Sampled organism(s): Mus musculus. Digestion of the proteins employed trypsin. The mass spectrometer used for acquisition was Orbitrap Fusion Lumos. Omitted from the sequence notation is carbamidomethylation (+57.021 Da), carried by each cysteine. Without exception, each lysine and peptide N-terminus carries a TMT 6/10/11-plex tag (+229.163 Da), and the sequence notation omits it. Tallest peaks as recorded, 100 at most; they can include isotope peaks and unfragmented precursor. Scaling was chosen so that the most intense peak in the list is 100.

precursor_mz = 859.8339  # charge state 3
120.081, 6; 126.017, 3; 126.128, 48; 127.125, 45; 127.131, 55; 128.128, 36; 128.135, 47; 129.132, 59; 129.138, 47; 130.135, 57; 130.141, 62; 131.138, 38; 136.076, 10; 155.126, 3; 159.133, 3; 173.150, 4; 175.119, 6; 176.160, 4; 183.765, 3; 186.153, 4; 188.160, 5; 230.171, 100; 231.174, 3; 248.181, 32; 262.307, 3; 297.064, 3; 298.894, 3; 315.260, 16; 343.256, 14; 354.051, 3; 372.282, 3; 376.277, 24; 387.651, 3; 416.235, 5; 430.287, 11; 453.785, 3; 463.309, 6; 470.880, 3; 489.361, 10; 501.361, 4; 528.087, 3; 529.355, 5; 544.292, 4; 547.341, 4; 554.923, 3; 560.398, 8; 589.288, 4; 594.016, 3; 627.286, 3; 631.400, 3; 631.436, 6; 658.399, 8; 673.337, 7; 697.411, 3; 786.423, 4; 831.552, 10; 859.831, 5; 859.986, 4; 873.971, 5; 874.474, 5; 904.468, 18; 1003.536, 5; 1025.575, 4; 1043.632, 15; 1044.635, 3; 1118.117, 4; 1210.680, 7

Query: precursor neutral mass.
Applying (m/z − 1.00728) × 3 yields 2576.480 Da.

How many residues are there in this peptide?
The peptide is 18 residues long.

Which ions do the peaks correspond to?
mz,ion
376.277,y_1
489.361,y_2
560.398,y_3
631.436,y_4
831.552,y_6
1043.632,y_8
1118.117,y_17++
343.256,b_1
430.287,b_2
529.355,b_3
658.399,b_4
904.468,b_6
1003.536,b_7
873.971,b_12++
315.260,a_1
501.361,a_3
859.831,prec+++
631.400,VSSK internal
230.171,tag ion
126.128,reporter
127.125,reporter
127.131,reporter
128.128,reporter
128.135,reporter
129.132,reporter
129.138,reporter
130.135,reporter
130.141,reporter
131.138,reporter
231.174,tag ion isotope
874.474,b_12++ isotope
1044.635,y_8 isotope

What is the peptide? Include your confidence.
ISVEMDVSSKPDLSAALK
Confidence: 0.99